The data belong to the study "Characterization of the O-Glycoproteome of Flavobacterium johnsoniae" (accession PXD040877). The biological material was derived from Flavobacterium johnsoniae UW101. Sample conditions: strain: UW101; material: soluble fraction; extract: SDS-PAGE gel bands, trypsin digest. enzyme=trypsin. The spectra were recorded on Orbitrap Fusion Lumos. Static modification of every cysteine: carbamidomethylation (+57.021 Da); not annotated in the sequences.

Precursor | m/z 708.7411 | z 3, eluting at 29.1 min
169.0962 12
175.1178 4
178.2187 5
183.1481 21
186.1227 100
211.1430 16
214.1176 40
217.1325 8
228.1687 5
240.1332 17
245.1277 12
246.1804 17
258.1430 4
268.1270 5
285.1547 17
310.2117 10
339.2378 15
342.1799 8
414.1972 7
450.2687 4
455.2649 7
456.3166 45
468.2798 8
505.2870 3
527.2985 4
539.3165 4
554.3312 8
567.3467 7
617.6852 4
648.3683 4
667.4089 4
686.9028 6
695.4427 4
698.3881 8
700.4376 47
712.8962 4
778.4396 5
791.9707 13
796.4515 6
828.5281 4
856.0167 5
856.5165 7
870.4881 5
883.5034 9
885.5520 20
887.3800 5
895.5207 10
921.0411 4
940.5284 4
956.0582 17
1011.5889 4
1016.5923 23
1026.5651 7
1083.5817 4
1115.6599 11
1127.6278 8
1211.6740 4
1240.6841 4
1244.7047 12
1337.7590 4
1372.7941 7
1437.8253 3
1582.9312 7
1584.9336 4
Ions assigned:
246.1804 → y2 +VK
456.3166 → y4 +PI
700.4376 → y6 +PF
828.5281 → y7 +K
885.5520 → y8 +G
1016.5923 → y9 +M
1115.6599 → y10 +V
1244.7047 → y11 +E
1372.7941 → y12 +K
686.9028 → y12^2
1582.9312 → y14 +PI
791.9707 → y14^2
856.0167 → y15^2 +K
956.0582 → y17^2 +AE
214.1176 → b2 +NV
285.1547 → b3 +A
414.1972 → b4 +E
505.2870 → b9^2
712.8962 → b13^2
228.1687 → y2-H2O
268.1270 → b3-NH3
186.1227 → a2
183.1481 → int. PI-CO
211.1430 → int. PI
217.1325 → int. PF-CO
240.1332 → int. EK-H2O
245.1277 → int. PF
258.1430 → int. EK
310.2117 → int. PIV
339.2378 → int. KPI
342.1799 → int. PFP
455.2649 → int. PFPI
468.2798 → int. EKPI
554.3312 → int. PFPIV
567.3467 → int. PIKEV
698.3881 → int. PIKEVM
856.5165 → y15^2 iso1
Interpretation: NVAEKPIKEVMGKPFPIVK (secure, 99%)
Modified residues: none; Explained intensity: 81%; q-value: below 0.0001; From protein: Cystathionine beta-synthase (Fjoh_1927, A5FIK4); Taxon: Flavobacterium johnsoniae; Residues the ladder does not order: N1-V2, P6-I7, P14-F15, P16-I17, V18-K19